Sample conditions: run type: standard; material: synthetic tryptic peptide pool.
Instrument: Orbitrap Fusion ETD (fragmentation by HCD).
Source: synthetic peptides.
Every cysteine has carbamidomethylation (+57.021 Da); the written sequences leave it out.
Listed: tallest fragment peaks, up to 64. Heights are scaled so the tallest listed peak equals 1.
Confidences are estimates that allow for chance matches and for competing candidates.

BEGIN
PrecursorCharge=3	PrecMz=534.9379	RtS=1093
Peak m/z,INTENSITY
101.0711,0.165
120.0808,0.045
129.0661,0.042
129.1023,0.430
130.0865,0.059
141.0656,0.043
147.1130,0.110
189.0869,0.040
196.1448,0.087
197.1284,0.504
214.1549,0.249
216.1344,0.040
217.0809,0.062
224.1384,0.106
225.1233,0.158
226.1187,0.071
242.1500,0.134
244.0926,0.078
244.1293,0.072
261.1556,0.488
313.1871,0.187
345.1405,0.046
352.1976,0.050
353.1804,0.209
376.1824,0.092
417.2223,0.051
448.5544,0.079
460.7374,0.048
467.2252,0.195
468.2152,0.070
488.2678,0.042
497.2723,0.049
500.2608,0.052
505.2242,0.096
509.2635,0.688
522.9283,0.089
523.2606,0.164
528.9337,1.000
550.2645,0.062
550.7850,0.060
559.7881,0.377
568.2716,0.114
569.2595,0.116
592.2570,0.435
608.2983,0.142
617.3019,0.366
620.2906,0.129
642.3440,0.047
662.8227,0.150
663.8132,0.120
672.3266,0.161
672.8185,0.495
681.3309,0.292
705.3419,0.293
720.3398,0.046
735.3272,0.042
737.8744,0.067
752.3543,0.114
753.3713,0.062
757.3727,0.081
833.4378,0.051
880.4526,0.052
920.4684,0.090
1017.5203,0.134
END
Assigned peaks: 147.1130 = y1 +K, 261.1556 = y2 +N, 376.1824 = y3 +D, 505.2242 = y4 +E, 592.2570 = y5 +S, 705.3419 = y6 +I, 833.4378 = y7 +K, 417.2223 = y7++, 920.4684 = y8 +S, 460.7374 = y8++, 1017.5203 = y9 +P, 509.2635 = y9++, 559.7881 = y10++ +T, 617.3019 = y11++ +D, 681.3309 = y12++ +Q, 737.8744 = y13++ +L, 242.1500 = b2 +QL, 129.1023 = y1-H2O, 130.0865 = y1-NH3, 244.1293 = y2-NH3, 500.2608 = y9-H2O++, 550.7850 = y10-H2O++, 608.2983 = y11-H2O++, 672.3266 = y12-H2O++, 672.8185 = y12-NH3++, 224.1384 = b2-H2O, 225.1233 = b2-NH3, 352.1976 = b3-H2O, 467.2252 = b4-H2O, 568.2716 = b5-H2O, 569.2595 = b5-NH3, 752.3543 = b7-H2O, 880.4526 = b8-H2O, 497.2723 = b9-H2O++, 662.8227 = b12-H2O++, 720.3398 = b13-NH3++, 101.0711 = a1, 214.1549 = a2, 528.9337 = p-H2O+++, 189.0869 = int DT-CO, 216.1344 = int SK, 217.0809 = int DT, 244.0926 = int QD, 313.1871 = int PSK, 345.1405 = int QDT, 642.3440 = int PSKISE
Likeliest peptide: QLQDTPSKISEDNK
Confidence in the match: 99%
Modified residues: none; Share of listed intensity explained: 81%; Cleavages seen: 13 of 13; Observed mass: 1601.792 Da; Order not fixed by the main ion series: none